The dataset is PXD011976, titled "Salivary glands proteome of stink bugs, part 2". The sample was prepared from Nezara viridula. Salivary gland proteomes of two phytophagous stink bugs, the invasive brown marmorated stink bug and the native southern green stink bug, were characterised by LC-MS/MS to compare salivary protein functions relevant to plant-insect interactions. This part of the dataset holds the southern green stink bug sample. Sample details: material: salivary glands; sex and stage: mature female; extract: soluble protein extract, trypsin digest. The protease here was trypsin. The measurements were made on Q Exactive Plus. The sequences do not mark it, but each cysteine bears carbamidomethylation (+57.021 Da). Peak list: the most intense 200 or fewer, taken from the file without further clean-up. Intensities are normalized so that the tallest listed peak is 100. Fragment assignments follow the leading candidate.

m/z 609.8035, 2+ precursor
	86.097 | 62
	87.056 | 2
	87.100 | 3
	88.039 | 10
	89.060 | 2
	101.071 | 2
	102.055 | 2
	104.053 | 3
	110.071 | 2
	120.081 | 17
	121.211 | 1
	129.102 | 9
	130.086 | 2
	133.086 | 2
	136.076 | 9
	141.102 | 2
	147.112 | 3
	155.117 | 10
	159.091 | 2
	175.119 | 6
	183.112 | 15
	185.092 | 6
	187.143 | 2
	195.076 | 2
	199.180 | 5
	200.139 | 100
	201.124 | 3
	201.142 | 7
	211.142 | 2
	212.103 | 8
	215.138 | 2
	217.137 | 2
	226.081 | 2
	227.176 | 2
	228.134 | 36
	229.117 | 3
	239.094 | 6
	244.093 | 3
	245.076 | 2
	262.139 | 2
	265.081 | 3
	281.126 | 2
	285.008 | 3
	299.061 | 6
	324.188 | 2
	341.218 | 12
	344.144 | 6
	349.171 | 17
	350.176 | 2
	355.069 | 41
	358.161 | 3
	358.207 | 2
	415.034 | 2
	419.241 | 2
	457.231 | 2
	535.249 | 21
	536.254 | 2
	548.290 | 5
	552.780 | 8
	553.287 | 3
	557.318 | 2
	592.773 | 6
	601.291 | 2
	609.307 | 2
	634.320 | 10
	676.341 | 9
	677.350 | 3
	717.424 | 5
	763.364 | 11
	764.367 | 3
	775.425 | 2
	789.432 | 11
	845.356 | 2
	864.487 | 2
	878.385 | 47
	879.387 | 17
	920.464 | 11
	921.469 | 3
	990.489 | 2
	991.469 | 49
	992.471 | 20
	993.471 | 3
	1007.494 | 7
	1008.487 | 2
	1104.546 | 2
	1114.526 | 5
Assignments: 147.112 y1+ +K, 262.139 y2+ +D, 349.171 y3+ +S, 535.249 y4+ +W, 634.320 y5+ +V, 763.364 y6+ +E, 878.385 y7+ +D, 991.469 y8+ +I, 1104.546 y9+ +L, 552.780 y9++, 228.134 b2+ +NL, 341.218 b3+ +I, 129.102 y1-H2O+, 130.086 y1-NH3+, 324.188 b3-NH3+, 87.056 a1+, 200.139 a2+, 601.291 prec-NH3++, 199.180 LI-CO internal, 201.124 ID-CO internal, 227.176 LI internal, 229.117 ID internal, 245.076 DE internal, 344.144 DEV internal, 358.161 IDE internal, 457.231 IDEV internal, 86.097 imm L/I, 88.039 imm D, 102.055 imm E, 159.091 imm W, 87.100 imm L/I isotope, 201.142 a2+ isotope, 350.176 y3+ isotope, 536.254 y4+ isotope, 553.287 y9++ isotope, 764.367 y6+ isotope, 879.387 y7+ isotope, 992.471 y8+ isotope, 993.471 y8+ 2nd isotope
Matches: {"NLIDEVWSDK": "firm"}
PTMs: none
Molecular formula: C54H83N13O19
Calculated mass: 1217.5928 Da
Mass error: -0.3 ppm
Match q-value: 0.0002
Source protein: Xaa-Pro aminopeptidase 1 (NEZAVI_LOCUS2796, A0A9P0E8L3)
Protein positions: 167-176
Order taken from the database: none